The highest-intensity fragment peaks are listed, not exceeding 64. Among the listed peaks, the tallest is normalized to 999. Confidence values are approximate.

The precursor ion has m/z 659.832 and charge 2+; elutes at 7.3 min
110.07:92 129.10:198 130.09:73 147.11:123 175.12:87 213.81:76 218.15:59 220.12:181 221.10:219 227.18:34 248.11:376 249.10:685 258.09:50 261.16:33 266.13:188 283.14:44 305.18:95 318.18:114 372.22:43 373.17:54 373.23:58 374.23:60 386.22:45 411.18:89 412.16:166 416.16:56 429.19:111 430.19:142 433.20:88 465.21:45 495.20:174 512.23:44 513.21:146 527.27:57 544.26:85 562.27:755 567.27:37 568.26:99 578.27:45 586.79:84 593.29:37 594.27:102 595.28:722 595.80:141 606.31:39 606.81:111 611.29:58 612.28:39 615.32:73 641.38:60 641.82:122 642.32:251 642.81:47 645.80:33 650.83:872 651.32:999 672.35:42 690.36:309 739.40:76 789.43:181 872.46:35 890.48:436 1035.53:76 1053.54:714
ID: QHYTVKPC(cam)SAK (prob. 99%)
PTMs: carbamidomethylation on C8
Chemical formula: C57H91N17O17S
Monoisotopic mass: 1317.6500 Da
Matched intensity: 70%
Taxon: Danio rerio
Stretches of unproven order: none
Peak assignments:
- y1+ +K, 147.11
- y2+ +A, 218.15
- y3+ +S, 305.18
- y4+ +C(cam), 465.21
- y5+ +P, 562.27
- y6+ +K, 690.36
- y7+ +V, 789.43
- y8+ +T, 890.48
- y9+ +Y, 1053.54
- y9++, 527.27
- y10++ +H, 595.80
- b2+ +QH, 266.13
- b3+ +Y, 429.19
- b10++, 586.79
- y1-H2O+, 129.10
- y1-NH3+, 130.09
- y5-H2O+, 544.26
- y6-H2O+, 672.35
- y7-H2O++, 386.22
- y9-H2O+, 1035.53
- b2-H2O+, 248.11
- b2-NH3+, 249.10
- b3-H2O+, 411.18
- b3-NH3+, 412.16
- b4-H2O+, 512.23
- b4-NH3+, 513.21
- b5-H2O+, 611.29
- b5-NH3+, 612.28
- b10-NH3++, 578.27
- precursor-H2O++, 650.83
- precursor-NH3++, 651.32
- int PC(cam), 258.09
- int PC(cam)SA, 416.16
- H immonium, 110.07

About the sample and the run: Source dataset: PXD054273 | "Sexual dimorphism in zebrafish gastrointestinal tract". Source organism: Danio rerio. Conditions of this sample: material: gastrointestinal tract. Protease: trypsin. Data were collected with HCD fragmentation on Q Exactive HF.